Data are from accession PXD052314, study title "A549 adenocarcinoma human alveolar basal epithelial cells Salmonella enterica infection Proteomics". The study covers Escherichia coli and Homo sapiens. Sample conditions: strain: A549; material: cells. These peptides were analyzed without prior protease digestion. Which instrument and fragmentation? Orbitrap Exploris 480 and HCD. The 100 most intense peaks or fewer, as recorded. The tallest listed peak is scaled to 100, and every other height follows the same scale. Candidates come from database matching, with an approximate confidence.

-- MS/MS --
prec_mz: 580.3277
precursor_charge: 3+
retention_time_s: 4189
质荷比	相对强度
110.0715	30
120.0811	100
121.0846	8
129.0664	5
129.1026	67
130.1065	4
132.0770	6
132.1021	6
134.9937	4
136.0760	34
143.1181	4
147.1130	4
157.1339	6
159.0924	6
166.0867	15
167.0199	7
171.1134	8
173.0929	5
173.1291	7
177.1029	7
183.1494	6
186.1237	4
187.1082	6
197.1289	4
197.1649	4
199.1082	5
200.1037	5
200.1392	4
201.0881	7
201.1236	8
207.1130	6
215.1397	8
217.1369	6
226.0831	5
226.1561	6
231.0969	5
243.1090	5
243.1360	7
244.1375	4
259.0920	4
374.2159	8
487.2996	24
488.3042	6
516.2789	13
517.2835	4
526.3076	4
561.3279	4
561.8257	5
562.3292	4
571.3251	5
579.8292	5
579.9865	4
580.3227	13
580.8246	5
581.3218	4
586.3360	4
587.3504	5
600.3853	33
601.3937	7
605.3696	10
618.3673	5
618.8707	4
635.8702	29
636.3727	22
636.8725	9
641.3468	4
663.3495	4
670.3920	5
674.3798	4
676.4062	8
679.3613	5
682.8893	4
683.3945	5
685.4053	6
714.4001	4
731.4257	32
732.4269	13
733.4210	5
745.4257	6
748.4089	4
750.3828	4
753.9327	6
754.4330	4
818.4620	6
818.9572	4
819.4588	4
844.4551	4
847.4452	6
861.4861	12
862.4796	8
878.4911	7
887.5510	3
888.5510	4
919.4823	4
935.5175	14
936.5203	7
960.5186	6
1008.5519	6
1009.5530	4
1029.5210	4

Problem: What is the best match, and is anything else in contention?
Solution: KIISYAQGFMLLRQA
Certainty: 0.99

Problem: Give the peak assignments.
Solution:
- 120.0811: imm. F
- 121.0846: imm. F+i
- 136.0760: imm. Y
- 173.1291: internal IS-CO
- 200.1037: y2-H2O
- 201.0881: y2-NH3
- 201.1236: internal IS
- 374.2159: y3
- 487.2996: y4
- 488.3042: y4+i
- 600.3853: y5
- 601.3937: y5+i
- 605.3696: b5
- 674.3798: b12-H2O^2
- 676.4062: b6
- 714.4001: y6-NH3
- 731.4257: y6
- 732.4269: y6+i
- 844.4551: b8-NH3
- 861.4861: b8
- 878.4911: y7
- 935.5175: y8
- 936.5203: y8+i
- 1008.5519: b9
- 1009.5530: b9+i

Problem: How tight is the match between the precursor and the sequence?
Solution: The m/z calculates to 580.3273, so the error is +0.7 ppm.